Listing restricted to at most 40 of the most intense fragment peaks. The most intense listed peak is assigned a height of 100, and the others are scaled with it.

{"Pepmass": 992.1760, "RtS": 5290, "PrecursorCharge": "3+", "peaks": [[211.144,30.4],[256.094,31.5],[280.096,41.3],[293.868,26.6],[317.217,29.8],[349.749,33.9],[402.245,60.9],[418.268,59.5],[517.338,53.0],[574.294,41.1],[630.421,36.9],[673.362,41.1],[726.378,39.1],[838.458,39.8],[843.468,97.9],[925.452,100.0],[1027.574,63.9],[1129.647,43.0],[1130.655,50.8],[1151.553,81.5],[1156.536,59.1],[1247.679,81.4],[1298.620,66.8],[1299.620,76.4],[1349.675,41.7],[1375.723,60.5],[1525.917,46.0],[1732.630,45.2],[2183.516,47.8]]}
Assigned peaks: 402.245 -> y4; 574.294 -> y6 +GD; 673.362 -> y7 +V; 843.468 -> y9 +GI; 1027.574 -> y11 +AI; 1247.679 -> y13 +GY; 1375.723 -> y15 +GA; 838.458 -> b9; 1156.536 -> b12 +TC(+57.02)G
Possible peptides: {"GFAHLAAGLTC(+57.02)GLC(+57.02)GLGAGYAIGIVGDAGVR": "90%"}
PTMs: carbamidomethylation on C11 and carbamidomethylation on C14
Error: +3.6 ppm
Intensity explained: 36%
Backbone bonds with an ion: 9 of 30
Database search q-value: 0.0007

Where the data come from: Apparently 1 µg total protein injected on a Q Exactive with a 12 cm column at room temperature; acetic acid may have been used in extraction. Proteolysis: trypsin. Fragmented using HCD.